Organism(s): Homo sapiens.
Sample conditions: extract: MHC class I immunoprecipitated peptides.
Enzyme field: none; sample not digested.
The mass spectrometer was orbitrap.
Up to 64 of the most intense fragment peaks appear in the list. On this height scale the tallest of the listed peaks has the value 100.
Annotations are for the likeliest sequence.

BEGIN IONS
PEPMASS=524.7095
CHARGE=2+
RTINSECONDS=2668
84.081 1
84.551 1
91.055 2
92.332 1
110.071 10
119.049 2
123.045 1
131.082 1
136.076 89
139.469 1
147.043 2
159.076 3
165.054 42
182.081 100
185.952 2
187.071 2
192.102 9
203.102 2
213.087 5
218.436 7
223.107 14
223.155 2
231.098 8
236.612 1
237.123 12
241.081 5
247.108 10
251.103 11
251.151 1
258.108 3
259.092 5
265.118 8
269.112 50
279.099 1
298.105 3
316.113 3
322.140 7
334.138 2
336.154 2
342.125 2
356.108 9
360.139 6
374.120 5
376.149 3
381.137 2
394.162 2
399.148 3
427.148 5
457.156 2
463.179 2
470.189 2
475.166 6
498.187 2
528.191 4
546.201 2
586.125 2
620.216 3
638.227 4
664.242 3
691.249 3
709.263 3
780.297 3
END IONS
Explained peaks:
int AS-CO: 131.082
imm. Y: 136.076
int AS: 159.076
y1: 182.081
int DA: 187.071
int TE-CO: 203.102
int TE-H2O: 213.087
int TE: 231.098
a2: 237.123
int EE-H2O: 241.081
b2-H2O: 247.108
y2-H2O: 251.103
int DAA: 258.108
int EE: 259.092
b2: 265.118
y2: 269.112
int EDA-H2O: 298.105
int EDA: 316.113
y3-H2O: 322.140
int EED-H2O: 356.108
int TEE: 360.139
int EED: 374.120
b3-H2O: 376.149
b3: 394.162
int TEED: 475.166
b5-H2O: 620.216
b5: 638.227
b6-H2O: 691.249
b6: 709.263
b7: 780.297
Likeliest peptide: YTEEDAASY - very high, 99%
Modifications: none; Error: +1.1 ppm; Bond coverage: 6 of 8; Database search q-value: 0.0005